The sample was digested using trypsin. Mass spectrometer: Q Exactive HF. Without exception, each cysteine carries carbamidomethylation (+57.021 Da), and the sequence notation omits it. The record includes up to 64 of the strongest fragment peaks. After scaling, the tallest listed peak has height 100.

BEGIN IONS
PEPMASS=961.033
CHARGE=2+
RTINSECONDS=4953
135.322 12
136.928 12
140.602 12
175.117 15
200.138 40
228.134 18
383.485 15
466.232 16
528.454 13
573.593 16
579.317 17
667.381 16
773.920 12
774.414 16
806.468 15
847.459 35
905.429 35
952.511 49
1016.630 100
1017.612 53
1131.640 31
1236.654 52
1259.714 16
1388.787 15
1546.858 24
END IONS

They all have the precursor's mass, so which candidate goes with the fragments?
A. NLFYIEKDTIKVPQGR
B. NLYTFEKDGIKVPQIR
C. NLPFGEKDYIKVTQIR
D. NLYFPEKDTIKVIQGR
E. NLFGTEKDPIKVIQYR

Answer: E (NLFGTEKDPIKVIQYR).

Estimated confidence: 0.99
Matched peaks:
175.117  y1
466.232  y3
579.317  y4
806.468  y6
1016.630  y8
1131.640  y9
1259.714  y10
1388.787  y11
1546.858  y13
773.920  y13(2+)
847.459  y14(2+)
228.134  b2
905.429  b8
200.138  a2
952.511  precursor-NH3(2+)